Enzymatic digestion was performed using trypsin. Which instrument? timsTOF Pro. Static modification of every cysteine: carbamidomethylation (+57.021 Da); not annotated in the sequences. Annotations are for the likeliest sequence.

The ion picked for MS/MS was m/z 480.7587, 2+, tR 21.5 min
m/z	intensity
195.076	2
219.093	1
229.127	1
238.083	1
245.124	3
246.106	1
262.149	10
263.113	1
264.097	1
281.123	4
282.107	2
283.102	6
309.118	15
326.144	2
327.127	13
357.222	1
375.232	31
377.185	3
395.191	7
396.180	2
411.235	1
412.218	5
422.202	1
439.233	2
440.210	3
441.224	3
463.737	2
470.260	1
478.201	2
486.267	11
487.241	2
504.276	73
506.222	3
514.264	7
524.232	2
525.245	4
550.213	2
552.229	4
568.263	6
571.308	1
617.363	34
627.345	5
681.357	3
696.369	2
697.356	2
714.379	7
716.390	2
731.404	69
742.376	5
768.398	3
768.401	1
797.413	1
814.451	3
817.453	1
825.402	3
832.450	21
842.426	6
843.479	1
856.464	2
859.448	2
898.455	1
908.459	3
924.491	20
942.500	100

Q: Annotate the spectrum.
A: 262.149 (y2); 375.232 (y3); 504.276 (y4); 617.363 (y5); 731.404 (y6); 832.450 (y7); 245.124 (y2-NH3); 357.222 (y3-H2O); 486.267 (y4-H2O); 714.379 (y6-NH3); 814.451 (y7-H2O); 326.144 (b3-H2O); 327.127 (b3-NH3); 439.233 (b4-H2O); 440.210 (b4-NH3); 568.263 (b5-H2O); 681.357 (b6-H2O); 768.398 (b7-H2O); 470.260 (internal NLEL)

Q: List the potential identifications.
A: QTNLELSR (confidence 0.99)

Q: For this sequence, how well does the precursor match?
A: Calc. m/z 480.7591, error -0.8 ppm.

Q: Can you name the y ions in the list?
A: y2, y3, y4, y5, y6 and y7.

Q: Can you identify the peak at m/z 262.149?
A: The ion y2 gives the peak at m/z 262.149; it corresponds to the last 2 residues (SR), charge 1+.